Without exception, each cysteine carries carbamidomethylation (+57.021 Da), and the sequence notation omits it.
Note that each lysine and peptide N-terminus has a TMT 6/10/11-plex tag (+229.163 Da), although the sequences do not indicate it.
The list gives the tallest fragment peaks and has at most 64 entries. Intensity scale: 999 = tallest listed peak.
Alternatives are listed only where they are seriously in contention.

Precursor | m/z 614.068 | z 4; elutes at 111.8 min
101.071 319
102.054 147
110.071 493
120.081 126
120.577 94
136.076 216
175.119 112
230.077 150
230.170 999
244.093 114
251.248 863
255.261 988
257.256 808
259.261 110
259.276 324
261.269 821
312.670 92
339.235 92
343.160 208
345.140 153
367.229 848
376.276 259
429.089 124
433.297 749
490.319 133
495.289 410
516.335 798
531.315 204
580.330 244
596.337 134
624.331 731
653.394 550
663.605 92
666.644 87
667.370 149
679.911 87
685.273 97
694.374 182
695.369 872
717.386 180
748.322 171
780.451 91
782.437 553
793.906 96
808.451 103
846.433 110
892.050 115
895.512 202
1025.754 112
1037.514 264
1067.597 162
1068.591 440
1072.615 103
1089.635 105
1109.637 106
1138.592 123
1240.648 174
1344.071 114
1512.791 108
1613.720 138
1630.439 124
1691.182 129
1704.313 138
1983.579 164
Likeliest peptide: HQEALNDLTDQLEHM(ox)GK
Probability: 0.99
Molecular formula: C98[13C]8H171N27[15N]2O35S | Calculated monoisotopic mass: 2452.2422 Da | Share of listed intensity explained: 53%
What each peak is:
101.071	immonium Q
102.054	immonium E
110.071	immonium H
230.170	tag ion
312.670	b(3)²⁺
339.235	a(1)
343.160	internal-LND
345.140	internal-TDQ
367.229	b(1)
376.276	y(1)
433.297	y(2)
495.289	b(2)
516.335	y(3)-CH4SO
580.330	y(3)
596.337	a(3)
624.331	b(3)
653.394	y(4)-CH4SO
667.370	a(4)
695.369	b(4)
717.386	y(4)
780.451	a(5)
782.437	y(5)-CH4SO
808.451	b(5)
846.433	y(5)
1037.514	b(7)

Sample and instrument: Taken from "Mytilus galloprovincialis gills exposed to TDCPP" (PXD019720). The sample was obtained from Mytilus galloprovincialis. Sample conditions: run type: fraction series; material: gills; mixed conditions: control, solvent control (acetone) and TDCPP 10 µg/L at 7 and 28 days; extract: high pH reversed-phase peptide fraction; fraction: fraction 4. Proteolysis was carried out with trypsin. Measured on LTQ Orbitrap Elite.